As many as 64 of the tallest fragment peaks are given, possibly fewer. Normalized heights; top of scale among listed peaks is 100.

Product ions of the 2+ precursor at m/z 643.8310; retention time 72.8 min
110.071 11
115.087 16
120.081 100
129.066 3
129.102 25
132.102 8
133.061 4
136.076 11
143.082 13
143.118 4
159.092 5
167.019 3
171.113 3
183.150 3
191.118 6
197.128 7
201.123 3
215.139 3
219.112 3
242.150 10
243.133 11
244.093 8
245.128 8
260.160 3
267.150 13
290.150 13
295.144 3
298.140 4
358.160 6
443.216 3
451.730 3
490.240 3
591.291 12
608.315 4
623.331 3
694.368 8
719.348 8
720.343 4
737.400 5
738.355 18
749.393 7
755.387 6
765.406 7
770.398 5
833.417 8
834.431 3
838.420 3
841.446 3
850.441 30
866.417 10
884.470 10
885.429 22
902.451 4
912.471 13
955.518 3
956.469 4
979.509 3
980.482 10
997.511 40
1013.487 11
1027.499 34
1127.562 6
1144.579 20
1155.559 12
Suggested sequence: AAFFTRAFDQI
Confidence: 0.90
Alternative assignments: AAFFTRAFDQL 0.05
The sequence fits with Ile and with Leu.
PTMs: none | Calculated monoisotopic mass: 1285.6455 Da | Mass error: +1.5 ppm | Matched intensity: 64% | Cleavages seen: 10 of 10 | Observed mass: 1285.647 Da
Peak assignments for the first candidate:
  115.087 a2
  120.081 imm(F)
  132.102 y1
  143.082 b2
  191.118 AF-CO internal
  219.112 AF internal
  242.150 y2-H2O
  243.133 y2-NH3
  244.093 DQ internal
  260.160 y2
  267.150 FF-CO internal
  290.150 b3
  295.144 FF internal
  358.160 y3-NH3
  490.240 RAFD internal
  608.315 y10++
  694.368 b6
  749.393 y6
  765.406 b7
  833.417 y7-NH3
  850.441 y7
  912.471 b8
  980.482 y8-NH3
  997.511 y8
  1027.499 b9
  1127.562 y9-NH3
  1144.579 y9
  1155.559 b10

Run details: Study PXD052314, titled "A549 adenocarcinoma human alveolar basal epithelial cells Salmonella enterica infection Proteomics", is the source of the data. The study's record names Escherichia coli and Homo sapiens. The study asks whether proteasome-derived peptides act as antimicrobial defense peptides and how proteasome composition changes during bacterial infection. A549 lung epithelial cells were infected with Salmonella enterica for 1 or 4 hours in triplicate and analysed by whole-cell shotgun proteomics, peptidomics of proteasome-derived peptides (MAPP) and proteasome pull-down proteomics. No digest: the peptides were measured without adding a protease. Spectra were recorded on Orbitrap Exploris 480 using HCD fragmentation.